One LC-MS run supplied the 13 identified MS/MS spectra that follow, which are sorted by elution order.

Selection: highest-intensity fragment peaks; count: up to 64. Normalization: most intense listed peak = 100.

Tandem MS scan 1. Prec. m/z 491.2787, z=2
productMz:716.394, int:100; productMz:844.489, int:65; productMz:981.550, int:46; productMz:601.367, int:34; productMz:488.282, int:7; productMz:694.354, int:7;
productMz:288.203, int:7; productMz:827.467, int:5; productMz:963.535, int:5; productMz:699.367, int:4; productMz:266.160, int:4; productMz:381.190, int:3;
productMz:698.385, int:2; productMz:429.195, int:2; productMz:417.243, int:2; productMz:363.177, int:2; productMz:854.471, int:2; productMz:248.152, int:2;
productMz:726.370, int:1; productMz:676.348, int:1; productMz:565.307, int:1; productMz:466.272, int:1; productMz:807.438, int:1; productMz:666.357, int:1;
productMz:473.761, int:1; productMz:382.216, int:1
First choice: HKDLAELR
Confidence: 0.99
Elemental formula: C42H72N14O13
Backbone bonds with an ion: 7 of 7
Observed mass: 980.543 Da
Ion assignments: b2-H2O at 248.152; b2 at 266.160; y2 at 288.203; b3-H2O at 363.177; b3 at 381.190; y3 at 417.243; internal DLAE at 429.195; y4 at 488.282; b5 at 565.307; y5 at 601.367; a6 at 666.357; b6-H2O at 676.348; b6 at 694.354; y6-H2O at 698.385; y6-NH3 at 699.367; y6 at 716.394; b7 at 807.438; y7-NH3 at 827.467; y7 at 844.489; precursor at 981.550

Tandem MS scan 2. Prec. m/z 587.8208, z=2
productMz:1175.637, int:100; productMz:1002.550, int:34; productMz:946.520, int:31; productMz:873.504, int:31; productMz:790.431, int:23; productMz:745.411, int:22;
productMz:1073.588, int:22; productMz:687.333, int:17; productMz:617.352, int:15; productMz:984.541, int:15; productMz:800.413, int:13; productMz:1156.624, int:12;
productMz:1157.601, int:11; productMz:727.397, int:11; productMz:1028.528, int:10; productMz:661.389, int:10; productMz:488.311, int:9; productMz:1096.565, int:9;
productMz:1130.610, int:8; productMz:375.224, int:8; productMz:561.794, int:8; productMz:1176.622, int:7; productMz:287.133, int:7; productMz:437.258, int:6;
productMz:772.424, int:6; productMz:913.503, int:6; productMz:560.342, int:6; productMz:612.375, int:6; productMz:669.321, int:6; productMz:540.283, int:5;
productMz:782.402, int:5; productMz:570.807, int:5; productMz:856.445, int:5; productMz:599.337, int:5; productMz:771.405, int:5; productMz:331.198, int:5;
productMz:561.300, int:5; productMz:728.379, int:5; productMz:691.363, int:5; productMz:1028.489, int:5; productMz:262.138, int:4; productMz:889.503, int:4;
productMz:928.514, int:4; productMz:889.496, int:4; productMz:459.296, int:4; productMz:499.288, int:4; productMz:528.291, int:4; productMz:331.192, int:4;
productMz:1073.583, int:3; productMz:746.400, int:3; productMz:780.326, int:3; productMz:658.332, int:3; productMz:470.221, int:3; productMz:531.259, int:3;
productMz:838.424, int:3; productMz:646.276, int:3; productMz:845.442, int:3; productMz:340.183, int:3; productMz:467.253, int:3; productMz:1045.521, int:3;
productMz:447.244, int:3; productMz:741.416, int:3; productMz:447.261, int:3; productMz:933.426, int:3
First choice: TAEKQELLDK
Confidence: 0.99
Elemental formula: C50H87N13O19
Backbone bonds with an ion: 9 of 9
Observed mass: 1173.627 Da
Ion assignments: y2 at 262.138; y3 at 375.224; y7 2+ at 437.258; y4 at 488.311; internal KQEL at 499.288; y9-H2O 2+ at 528.291; b5-H2O at 540.283; y5-H2O at 599.337; y5 at 617.352; b6-H2O at 669.321; b6 at 687.333; y6-H2O at 727.397; y6-NH3 at 728.379; y6 at 745.411; a7 at 772.424; b7-H2O at 782.402; b7 at 800.413; y7 at 873.504; b8 at 913.503; y8-H2O at 984.541; y8 at 1002.550; b9 at 1028.528; y9 at 1073.583

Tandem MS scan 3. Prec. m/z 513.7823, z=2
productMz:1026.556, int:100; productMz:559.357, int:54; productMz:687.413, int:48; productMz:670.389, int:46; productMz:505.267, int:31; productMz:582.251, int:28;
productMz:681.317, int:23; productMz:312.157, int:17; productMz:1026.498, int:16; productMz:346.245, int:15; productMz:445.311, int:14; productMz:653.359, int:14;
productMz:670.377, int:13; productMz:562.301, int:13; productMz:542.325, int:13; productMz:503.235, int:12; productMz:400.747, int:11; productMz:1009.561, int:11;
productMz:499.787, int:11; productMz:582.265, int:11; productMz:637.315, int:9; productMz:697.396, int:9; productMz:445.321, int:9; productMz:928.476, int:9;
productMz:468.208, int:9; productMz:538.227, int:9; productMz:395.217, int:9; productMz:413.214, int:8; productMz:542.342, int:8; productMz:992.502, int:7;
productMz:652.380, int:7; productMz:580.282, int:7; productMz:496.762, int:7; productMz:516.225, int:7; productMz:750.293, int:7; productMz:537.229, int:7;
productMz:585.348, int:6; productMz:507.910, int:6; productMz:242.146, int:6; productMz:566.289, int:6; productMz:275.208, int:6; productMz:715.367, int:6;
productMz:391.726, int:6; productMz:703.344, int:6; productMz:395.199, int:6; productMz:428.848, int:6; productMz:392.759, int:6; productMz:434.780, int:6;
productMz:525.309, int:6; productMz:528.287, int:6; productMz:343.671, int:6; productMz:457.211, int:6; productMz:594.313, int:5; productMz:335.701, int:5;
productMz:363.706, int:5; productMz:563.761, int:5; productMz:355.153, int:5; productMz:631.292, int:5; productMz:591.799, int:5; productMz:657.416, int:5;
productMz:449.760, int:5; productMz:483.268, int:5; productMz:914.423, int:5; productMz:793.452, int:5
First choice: (pyro)-QDIQNVAKK
Confidence: 0.99
Elemental formula: C44H75N13O15
Backbone bonds with an ion: 6 of 8
Observed mass: 1025.550 Da
Ion assignments: y2 at 275.208; a3 at 312.157; y6-NH3 2+ at 335.701; y3 at 346.245; y7 2+ at 400.747; internal QNVA at 413.214; y4 at 445.311; y8-NH3 2+ at 449.760; b4 at 468.208; precursor-NH3 2+ at 505.267; y5-NH3 at 542.325; y5 at 559.357; b5 at 582.251; y6-NH3 at 670.389; b6 at 681.317; y6 at 687.413; precursor at 1026.556

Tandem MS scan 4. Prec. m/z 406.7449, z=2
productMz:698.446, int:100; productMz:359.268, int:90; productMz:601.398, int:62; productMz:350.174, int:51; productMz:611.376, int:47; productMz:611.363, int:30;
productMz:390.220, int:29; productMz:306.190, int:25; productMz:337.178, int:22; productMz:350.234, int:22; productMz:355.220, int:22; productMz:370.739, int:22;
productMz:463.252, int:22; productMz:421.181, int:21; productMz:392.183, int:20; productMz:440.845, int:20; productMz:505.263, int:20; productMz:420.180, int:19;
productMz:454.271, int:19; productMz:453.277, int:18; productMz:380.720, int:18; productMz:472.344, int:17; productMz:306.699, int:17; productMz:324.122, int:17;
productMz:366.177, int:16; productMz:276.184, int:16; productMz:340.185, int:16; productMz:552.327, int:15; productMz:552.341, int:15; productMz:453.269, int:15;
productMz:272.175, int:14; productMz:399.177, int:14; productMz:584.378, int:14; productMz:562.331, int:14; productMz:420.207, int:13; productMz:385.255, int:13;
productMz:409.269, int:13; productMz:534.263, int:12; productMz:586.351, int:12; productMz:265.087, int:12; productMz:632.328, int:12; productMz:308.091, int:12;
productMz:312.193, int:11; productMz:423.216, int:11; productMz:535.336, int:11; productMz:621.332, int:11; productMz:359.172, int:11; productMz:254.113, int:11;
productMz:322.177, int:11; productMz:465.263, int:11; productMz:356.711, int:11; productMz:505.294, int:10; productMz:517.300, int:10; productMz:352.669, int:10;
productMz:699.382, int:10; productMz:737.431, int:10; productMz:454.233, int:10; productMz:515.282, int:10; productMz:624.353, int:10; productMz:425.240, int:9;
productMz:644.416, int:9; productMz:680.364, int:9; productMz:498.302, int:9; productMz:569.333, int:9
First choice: NPEILVK
Confidence: 0.90
Elemental formula: C37H65N9O11
Backbone bonds with an ion: 4 of 6
Observed mass: 811.475 Da
Ion assignments: b3-NH3 at 324.122; y3 at 359.268; internal PEIL at 453.277; b4 at 454.233; y4 at 472.344; internal PEILV at 552.341; y5-NH3 at 584.378; y5 at 601.398; y6 at 698.446

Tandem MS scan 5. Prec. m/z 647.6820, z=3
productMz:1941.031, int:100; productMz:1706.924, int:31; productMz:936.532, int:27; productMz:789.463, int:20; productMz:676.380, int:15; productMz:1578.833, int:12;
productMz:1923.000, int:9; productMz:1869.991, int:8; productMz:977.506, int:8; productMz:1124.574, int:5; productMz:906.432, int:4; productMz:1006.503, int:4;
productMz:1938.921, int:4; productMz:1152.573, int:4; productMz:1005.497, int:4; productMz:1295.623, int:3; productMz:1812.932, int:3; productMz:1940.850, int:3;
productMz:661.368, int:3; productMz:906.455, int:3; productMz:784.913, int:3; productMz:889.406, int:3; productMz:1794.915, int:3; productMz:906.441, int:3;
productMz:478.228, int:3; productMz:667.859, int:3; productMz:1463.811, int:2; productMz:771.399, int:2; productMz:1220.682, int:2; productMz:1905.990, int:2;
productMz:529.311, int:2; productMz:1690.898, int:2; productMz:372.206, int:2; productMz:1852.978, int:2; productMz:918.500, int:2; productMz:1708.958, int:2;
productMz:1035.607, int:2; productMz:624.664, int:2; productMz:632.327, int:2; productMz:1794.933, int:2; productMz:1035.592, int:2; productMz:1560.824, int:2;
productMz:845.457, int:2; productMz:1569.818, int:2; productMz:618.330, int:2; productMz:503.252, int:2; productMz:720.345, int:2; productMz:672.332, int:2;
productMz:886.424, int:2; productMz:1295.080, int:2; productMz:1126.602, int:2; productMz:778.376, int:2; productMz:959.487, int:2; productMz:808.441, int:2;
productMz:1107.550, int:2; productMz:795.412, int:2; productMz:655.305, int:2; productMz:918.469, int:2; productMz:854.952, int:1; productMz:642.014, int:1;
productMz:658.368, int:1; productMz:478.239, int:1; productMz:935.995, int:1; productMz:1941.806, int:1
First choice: AYKDKDGQVFLFRPEK
Confidence: 0.99
Elemental formula: C90H137N23O25
Backbone bonds with an ion: 13 of 15
Observed mass: 1940.024 Da
Ion assignments: b4 at 478.228; b9 2+ at 503.252; y4 at 529.311; precursor-NH3 3+ at 642.014; y5-H2O at 658.368; y5 at 676.380; b7 at 778.376; b13 2+ at 784.913; y6 at 789.463; y14-NH3 2+ at 845.457; b8-NH3 at 889.406; b8 at 906.432; y7 at 936.532; a9 at 977.506; b9 at 1005.497; b9 13C at 1006.503; y8 at 1035.592; a10 at 1124.574; b10 at 1152.573; y10 at 1220.682; y12 at 1463.811; y13-H2O at 1560.824; y13 at 1578.833; y14 at 1706.924; b15 at 1794.915; y15-NH3 at 1852.978; y15 at 1869.991; precursor at 1941.031

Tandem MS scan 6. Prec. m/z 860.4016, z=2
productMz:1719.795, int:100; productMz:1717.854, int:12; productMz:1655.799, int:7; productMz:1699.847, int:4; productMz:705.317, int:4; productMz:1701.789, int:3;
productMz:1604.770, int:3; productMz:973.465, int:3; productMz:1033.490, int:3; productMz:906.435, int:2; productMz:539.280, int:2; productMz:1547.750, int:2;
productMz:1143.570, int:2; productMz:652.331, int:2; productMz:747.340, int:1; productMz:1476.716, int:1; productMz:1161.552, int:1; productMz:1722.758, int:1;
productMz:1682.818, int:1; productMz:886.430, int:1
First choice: DGKM(ox)EGLSAYSEAAFK
Confidence: 0.90
Elemental formula: C74H114N18O27S
Backbone bonds with an ion: 6 of 15
Observed mass: 1718.789 Da
Ion assignments: y6 at 652.331; b7 at 747.340; y8 at 886.430; y9 at 973.465; y11 at 1143.570; y14 at 1547.750; y15 at 1604.770; precursor at 1719.795

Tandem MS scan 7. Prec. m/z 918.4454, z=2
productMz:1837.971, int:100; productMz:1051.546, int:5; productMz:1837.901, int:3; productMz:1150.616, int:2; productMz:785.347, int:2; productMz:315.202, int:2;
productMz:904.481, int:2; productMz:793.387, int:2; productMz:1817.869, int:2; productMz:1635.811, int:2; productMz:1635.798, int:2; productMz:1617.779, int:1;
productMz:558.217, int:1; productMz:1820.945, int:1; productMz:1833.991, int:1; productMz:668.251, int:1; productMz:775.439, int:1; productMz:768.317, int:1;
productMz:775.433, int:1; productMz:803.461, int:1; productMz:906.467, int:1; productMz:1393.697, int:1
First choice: AENQDQVFEFEAIAPK
Confidence: 0.99
Elemental formula: C82H122N20O28
Backbone bonds with an ion: 8 of 15
Observed mass: 1834.876 Da
Ion assignments: y3 at 315.202; b5 at 558.217; b7-NH3 at 768.317; y7 at 775.433; b7 at 785.347; y8 at 904.481; y9 at 1051.546; y10 at 1150.616; y12 at 1393.697; y14-H2O at 1617.779; y14 at 1635.798

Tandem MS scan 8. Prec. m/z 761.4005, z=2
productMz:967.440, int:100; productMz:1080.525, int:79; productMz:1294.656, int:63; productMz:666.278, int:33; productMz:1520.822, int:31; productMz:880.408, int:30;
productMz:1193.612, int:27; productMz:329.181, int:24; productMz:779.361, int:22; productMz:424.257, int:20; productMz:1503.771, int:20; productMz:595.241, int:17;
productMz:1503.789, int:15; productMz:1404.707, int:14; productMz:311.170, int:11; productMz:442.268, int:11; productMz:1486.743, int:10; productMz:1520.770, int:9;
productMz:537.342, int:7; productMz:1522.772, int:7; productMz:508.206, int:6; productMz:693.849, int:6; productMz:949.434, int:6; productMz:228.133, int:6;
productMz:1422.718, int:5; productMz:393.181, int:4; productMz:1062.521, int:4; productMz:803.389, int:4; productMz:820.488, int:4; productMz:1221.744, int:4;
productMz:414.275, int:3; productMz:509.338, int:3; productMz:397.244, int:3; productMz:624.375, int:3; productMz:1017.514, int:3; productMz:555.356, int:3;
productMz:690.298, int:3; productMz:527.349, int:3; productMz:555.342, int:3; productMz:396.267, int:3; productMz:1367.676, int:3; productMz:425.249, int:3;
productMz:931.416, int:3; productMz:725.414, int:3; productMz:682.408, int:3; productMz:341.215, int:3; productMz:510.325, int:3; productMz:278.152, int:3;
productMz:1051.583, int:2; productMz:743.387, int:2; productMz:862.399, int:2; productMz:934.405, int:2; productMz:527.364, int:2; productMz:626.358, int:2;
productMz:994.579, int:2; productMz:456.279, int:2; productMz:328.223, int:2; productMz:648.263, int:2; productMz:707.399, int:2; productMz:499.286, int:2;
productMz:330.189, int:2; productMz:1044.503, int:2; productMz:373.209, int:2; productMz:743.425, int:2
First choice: VQTILSTLASDDMK
Confidence: 0.99
Elemental formula: C64H112N16O24S
Backbone bonds with an ion: 12 of 13
Observed mass: 1520.786 Da
Ion assignments: b2 at 228.133; y2 at 278.152; b3-H2O at 311.170; internal TIL at 328.223; b3 at 329.181; internal STLA at 373.209; y3 at 393.181; a4 at 414.275; b4-H2O at 424.257; b4 at 442.268; internal QTIL at 456.279; y4 at 508.206; b5-H2O at 537.342; b5 at 555.356; y5 at 595.241; b6-H2O at 624.375; y6-H2O at 648.263; y6 at 666.278; b7-H2O at 725.414; b7 at 743.425; y7 at 779.361; y8-H2O at 862.399; y8 at 880.408; y9-H2O at 949.434; y9 at 967.440; y10-H2O at 1062.521; y10 at 1080.525; y11 at 1193.612; y12 at 1294.656; y13-H2O at 1404.707; y13 at 1422.718

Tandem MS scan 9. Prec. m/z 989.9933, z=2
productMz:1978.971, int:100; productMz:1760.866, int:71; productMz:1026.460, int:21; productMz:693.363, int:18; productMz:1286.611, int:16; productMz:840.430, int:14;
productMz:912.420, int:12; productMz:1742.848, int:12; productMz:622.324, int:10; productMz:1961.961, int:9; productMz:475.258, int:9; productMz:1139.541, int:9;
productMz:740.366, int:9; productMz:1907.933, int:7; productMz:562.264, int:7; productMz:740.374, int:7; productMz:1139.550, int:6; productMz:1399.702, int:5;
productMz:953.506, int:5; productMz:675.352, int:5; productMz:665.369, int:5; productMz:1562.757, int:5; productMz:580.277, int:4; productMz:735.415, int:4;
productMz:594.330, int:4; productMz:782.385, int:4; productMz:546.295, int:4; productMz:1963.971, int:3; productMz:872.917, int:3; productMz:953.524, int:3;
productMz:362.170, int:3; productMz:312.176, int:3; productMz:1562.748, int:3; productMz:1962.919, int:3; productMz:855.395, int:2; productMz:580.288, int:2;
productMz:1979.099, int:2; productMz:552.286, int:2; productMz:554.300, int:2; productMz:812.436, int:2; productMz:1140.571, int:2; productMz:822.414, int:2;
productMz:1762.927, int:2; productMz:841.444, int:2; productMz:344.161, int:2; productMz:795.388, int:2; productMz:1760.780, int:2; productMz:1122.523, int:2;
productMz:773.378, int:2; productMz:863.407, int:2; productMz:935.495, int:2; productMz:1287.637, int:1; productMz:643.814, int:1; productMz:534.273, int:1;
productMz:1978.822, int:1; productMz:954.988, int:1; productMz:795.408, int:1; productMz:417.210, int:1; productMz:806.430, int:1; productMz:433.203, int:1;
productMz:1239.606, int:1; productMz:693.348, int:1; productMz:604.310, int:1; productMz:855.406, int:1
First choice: AFPTYLFINGDGEEIHR
Confidence: 0.99
Elemental formula: C91H131N23O27
Backbone bonds with an ion: 12 of 16
Observed mass: 1977.972 Da
Ion assignments: y2 at 312.176; internal PTY-H2O at 344.161; internal PTY at 362.170; b4 at 417.210; internal PTYL at 475.258; y4 at 554.300; b5-H2O at 562.264; b5 at 580.277; internal PTYLF at 622.324; y11 2+ at 643.814; a6 at 665.369; b6-H2O at 675.352; b6 at 693.363; y6 at 740.366; y13-NH3 2+ at 773.378; a7 at 812.436; b7-H2O at 822.414; b7 at 840.430; y7 at 855.395; y8 at 912.420; b8-H2O at 935.495; b8 at 953.506; y9 at 1026.460; y10-NH3 at 1122.523; y10 at 1139.541; b11 at 1239.606; y11 at 1286.611; y12 at 1399.702; y13 at 1562.757; y15-H2O at 1742.848; y15 at 1760.866; y16 at 1907.933; precursor at 1978.971

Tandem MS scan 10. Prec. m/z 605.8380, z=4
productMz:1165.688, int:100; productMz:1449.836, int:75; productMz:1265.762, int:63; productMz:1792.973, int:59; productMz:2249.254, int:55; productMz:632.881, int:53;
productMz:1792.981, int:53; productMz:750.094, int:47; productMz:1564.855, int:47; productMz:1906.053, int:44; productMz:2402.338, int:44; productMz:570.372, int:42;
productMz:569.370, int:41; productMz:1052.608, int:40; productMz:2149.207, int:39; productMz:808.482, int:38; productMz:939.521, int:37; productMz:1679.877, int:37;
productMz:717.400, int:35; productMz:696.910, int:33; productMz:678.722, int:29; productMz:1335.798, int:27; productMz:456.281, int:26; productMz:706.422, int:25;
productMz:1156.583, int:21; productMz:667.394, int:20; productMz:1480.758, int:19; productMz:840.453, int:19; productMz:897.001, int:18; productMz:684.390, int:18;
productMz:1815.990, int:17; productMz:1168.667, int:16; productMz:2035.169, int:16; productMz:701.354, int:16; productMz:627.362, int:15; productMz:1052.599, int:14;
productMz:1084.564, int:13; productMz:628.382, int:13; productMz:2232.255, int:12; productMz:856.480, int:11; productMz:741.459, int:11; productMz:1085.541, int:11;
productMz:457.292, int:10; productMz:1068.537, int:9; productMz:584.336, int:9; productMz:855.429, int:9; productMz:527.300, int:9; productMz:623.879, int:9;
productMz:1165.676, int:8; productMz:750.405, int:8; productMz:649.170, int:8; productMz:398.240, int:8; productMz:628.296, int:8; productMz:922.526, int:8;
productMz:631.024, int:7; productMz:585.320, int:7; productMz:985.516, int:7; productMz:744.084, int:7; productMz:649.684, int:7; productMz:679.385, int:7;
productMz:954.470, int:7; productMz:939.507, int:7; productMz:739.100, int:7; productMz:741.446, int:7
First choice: ATVDKILDDGGAVILMTHLGRPK
Confidence: 0.99
Elemental formula: C106H182N30O32S
Backbone bonds with an ion: 17 of 22
Observed mass: 2419.323 Da
Ion assignments: internal VDKI at 456.281; y4 at 457.292; y5 at 570.372; y11-H2O 2+ at 623.879; y11 2+ at 632.881; y19 3+ at 678.722; y13 2+ at 696.910; b7 at 741.446; y21 3+ at 750.094; y7 at 808.482; y16 2+ at 840.453; b8 at 856.480; y17 2+ at 897.001; y8 at 939.521; b9-NH3 at 954.470; y9 at 1052.608; b11-NH3 at 1068.537; b11 at 1085.541; b12 at 1156.583; y10 at 1165.688; y12 at 1335.798; y14 at 1449.836; y15 at 1564.855; y16 at 1679.877; y17 at 1792.973; y18 at 1906.053; y20 at 2149.207

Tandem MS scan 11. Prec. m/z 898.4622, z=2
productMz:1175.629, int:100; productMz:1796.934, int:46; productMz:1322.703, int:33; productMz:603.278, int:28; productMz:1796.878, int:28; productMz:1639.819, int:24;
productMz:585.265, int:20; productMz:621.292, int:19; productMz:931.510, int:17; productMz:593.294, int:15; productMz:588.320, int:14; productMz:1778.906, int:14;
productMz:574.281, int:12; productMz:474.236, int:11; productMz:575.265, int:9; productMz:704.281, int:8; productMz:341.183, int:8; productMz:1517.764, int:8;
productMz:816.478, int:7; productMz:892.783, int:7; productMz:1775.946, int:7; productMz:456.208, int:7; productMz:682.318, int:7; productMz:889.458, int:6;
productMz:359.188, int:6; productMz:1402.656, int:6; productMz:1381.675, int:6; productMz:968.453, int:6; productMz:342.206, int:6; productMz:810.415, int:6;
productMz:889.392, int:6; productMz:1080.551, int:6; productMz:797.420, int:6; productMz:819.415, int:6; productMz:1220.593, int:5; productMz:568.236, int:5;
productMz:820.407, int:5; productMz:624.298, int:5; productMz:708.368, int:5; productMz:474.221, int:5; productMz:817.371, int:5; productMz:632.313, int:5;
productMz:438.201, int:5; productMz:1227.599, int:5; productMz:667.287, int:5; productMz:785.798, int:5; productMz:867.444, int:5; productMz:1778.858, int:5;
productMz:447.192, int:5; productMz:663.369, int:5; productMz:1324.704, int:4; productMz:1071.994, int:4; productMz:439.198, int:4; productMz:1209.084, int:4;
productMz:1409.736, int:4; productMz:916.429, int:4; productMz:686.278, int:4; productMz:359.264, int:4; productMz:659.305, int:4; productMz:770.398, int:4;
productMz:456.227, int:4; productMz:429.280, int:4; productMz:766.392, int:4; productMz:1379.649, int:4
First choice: GVTESFPFDNETLVLK
Confidence: 0.90
Elemental formula: C82H126N18O27
Backbone bonds with an ion: 7 of 15
Observed mass: 1794.910 Da
Ion assignments: y3 at 359.264; b5-H2O at 456.208; b5 at 474.221; y10 2+ at 588.320; a6 at 593.294; b6-H2O at 603.278; b6 at 621.292; y7 at 816.478; y14 2+ at 820.407; precursor-H2O 2+ at 889.458; y8 at 931.510; y10 at 1175.629; y11 at 1322.703; y12 at 1409.736; y14 at 1639.819

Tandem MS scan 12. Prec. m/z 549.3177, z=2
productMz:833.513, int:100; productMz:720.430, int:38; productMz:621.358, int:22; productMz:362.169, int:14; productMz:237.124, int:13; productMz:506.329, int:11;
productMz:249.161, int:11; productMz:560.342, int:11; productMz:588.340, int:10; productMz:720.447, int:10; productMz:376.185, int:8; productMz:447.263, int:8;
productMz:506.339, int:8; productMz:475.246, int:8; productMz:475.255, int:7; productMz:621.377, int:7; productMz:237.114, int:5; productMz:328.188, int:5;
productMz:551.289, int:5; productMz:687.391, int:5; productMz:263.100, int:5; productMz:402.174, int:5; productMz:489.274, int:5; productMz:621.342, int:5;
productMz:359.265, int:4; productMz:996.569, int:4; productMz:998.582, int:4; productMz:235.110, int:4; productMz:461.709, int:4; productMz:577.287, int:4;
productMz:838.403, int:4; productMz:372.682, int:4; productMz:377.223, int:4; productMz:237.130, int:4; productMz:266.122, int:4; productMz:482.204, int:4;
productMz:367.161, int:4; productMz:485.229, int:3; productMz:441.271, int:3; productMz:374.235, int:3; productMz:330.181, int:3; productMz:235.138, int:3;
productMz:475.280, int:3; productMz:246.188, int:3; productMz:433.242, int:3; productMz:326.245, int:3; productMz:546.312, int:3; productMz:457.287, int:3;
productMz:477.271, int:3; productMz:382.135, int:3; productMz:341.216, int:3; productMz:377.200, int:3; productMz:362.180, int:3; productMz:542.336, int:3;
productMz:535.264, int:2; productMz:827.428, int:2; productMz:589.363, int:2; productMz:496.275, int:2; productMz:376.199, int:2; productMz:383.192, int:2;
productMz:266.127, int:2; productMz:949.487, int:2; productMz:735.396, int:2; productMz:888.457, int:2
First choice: TYLVDFLVK
Confidence: 0.99
Elemental formula: C54H84N10O14
Backbone bonds with an ion: 6 of 8
Observed mass: 1096.621 Da
Ion assignments: a2 at 237.124; internal DF at 263.100; internal LVD at 328.188; y3 at 359.265; internal VDF at 362.169; internal DFL at 376.185; internal LVDF at 475.255; b4 at 477.271; y4 at 506.329; y5 at 621.358; y6 at 720.430; y7 at 833.513; y8 at 996.569

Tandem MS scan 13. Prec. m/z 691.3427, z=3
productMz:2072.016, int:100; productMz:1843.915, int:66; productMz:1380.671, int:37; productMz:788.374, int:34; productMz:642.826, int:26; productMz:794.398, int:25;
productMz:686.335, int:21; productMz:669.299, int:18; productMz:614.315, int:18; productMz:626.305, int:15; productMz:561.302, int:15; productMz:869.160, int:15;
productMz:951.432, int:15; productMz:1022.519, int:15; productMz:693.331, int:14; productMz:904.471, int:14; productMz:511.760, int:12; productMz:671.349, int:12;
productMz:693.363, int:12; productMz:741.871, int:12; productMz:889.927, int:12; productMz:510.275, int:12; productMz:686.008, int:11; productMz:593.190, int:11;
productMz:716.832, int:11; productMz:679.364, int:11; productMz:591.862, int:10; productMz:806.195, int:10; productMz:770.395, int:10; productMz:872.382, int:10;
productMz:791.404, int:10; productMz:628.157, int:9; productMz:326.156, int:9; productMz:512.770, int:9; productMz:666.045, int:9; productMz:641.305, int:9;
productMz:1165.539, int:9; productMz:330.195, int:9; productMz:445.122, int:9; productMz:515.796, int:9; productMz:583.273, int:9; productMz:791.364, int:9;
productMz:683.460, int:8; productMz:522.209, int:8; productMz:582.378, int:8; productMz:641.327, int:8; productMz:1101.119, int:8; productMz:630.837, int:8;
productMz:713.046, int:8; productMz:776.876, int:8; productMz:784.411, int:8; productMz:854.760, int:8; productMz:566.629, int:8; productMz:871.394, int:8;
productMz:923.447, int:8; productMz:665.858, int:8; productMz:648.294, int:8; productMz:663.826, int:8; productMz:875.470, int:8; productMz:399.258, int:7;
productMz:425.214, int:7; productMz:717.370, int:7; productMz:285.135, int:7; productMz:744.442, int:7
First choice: DLFHQFYVDLEQKDFK
Confidence: 0.99
Elemental formula: C98H138N22O28
Backbone bonds with an ion: 8 of 15
Observed mass: 2071.006 Da
Ion assignments: y8 2+ at 511.760; y9 2+ at 561.302; b9 2+ at 583.273; b5 at 641.305; y10 2+ at 642.826; b6 at 788.374; y6 at 794.398; b14 2+ at 889.927; a7 at 923.447; b7 at 951.432; y8 at 1022.519; b9 at 1165.539; y14 at 1843.915; precursor at 2072.016

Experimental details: The specimen is from Chryseobacterium nematophagum. Overnight culture supernatants were filtered and proteins precipitated with TCA, then digested with trypsin by FASP. Peptides were run by nanoLC on a C18 Aurora column coupled to a timsTOF HT in DDA-PASEF mode. Conditions of this sample: material: culture supernatant (secreted proteins); time: overnight culture; extract: TCA precipitation. The protease used was trypsin. MS instrument: timsTOF HT.